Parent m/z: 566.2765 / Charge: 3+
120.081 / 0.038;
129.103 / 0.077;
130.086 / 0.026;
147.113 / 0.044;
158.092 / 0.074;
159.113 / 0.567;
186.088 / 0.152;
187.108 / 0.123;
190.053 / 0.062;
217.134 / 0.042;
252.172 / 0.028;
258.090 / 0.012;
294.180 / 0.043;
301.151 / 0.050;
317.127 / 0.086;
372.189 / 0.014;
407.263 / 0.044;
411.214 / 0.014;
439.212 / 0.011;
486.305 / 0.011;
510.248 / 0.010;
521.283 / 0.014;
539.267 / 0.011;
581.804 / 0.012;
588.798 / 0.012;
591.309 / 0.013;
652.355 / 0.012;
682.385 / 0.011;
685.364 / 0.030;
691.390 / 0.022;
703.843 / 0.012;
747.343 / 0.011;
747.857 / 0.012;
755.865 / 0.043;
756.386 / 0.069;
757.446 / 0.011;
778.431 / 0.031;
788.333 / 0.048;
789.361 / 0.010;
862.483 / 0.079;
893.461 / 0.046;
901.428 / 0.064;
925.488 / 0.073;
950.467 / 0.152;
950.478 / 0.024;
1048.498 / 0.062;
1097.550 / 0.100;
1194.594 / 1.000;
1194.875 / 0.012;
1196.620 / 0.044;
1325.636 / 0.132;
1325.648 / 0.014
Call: SVNAMPFGHAYDLFK [almost certain]
Modifications: none
Calculated mass: 1695.8079 Da
Precursor error: -0.1 ppm
Intensity explained: 76%
Bonds covered: 12 of 14
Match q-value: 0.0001
Protein's organism: Trichoplusia ni
Annotation:
120.081 / 0.038 = immonium F;
129.103 / 0.077 = y1-H2O;
130.086 / 0.026 = y1-NH3;
147.113 / 0.044 = y1;
158.092 / 0.074 = NA-CO internal;
159.113 / 0.567 = a2;
186.088 / 0.152 = NA internal;
187.108 / 0.123 = b2;
190.053 / 0.062 = unassigned;
217.134 / 0.042 = unassigned;
252.172 / 0.028 = unassigned;
258.090 / 0.012 = unassigned;
294.180 / 0.043 = y2;
301.151 / 0.050 = b3;
317.127 / 0.086 = NAM internal;
372.189 / 0.014 = b4;
407.263 / 0.044 = y3;
411.214 / 0.014 = unassigned;
439.212 / 0.011 = PFGH internal;
486.305 / 0.011 = unassigned;
510.248 / 0.010 = PFGHA internal;
521.283 / 0.014 = unassigned;
539.267 / 0.011 = unassigned;
581.804 / 0.012 = unassigned;
588.798 / 0.012 = y10-H2O(2+);
591.309 / 0.013 = unassigned;
652.355 / 0.012 = unassigned;
682.385 / 0.011 = unassigned;
685.364 / 0.030 = y5;
691.390 / 0.022 = unassigned;
703.843 / 0.012 = unassigned;
747.343 / 0.011 = b7;
747.857 / 0.012 = unassigned;
755.865 / 0.043 = y13(2+);
756.386 / 0.069 = y6;
757.446 / 0.011 = unassigned;
778.431 / 0.031 = unassigned;
788.333 / 0.048 = unassigned;
789.361 / 0.010 = unassigned;
862.483 / 0.079 = unassigned;
893.461 / 0.046 = y7;
901.428 / 0.064 = unassigned;
925.488 / 0.073 = unassigned;
950.467 / 0.152 = unassigned;
950.478 / 0.024 = y8;
1048.498 / 0.062 = unassigned;
1097.550 / 0.100 = y9;
1194.594 / 1.000 = y10;
1194.875 / 0.012 = unassigned;
1196.620 / 0.044 = unassigned;
1325.636 / 0.132 = y11;
1325.648 / 0.014 = unassigned

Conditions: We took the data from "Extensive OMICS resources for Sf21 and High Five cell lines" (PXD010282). The study's record names Spodoptera frugiperda and Trichoplusia ni. Sample conditions: strain: High Five; material: cells; extract: tryptic peptides, high pH reversed-phase prefractionated; method: MaxQuant Andromeda peak list, HCD FTMS. Digestion of the proteins employed trypsin. The peak lists were processed by MaxQuant, which moves fragments of known charge to their 1+ m/z.